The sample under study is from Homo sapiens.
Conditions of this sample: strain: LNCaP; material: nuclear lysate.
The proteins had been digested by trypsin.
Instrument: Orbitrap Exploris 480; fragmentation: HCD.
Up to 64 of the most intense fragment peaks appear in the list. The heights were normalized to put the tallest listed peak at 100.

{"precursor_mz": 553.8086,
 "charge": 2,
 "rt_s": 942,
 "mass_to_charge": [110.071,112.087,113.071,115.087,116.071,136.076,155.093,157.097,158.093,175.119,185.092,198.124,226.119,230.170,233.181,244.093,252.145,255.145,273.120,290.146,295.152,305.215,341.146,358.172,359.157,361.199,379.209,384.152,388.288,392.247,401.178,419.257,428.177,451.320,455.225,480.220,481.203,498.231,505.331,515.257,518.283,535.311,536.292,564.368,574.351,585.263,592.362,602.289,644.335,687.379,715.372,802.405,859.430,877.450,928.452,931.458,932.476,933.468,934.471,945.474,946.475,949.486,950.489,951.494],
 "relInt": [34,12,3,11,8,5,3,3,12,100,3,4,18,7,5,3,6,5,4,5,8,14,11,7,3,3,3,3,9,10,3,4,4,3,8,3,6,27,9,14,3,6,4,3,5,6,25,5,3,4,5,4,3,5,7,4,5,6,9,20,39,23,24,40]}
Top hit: [+304.2071]-SLSPQDR - 0.99
Mods: a TMTpro tag on the N-terminus; Formula: C40[13C]7H80N12[15N]2O16; Intensity explained: 42%; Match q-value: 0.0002; Protein's organism: Homo sapiens; Order not fixed by the main ion series: P4-Q5
Assigned peaks: y1 175.119, y2 290.146, y4 515.257, y5 602.289, y6 715.372, b1 392.247, b2 505.331, b3 592.362, y1-NH3 158.093, y2-NH3 273.120, y3-NH3 401.178, y4-NH3 498.231, y5-NH3 585.263, b3-H2O 574.351, a3 564.368, PQD internal 341.146, SPQD internal 428.177, Imm-R-NH3 112.087, intact tag 305.215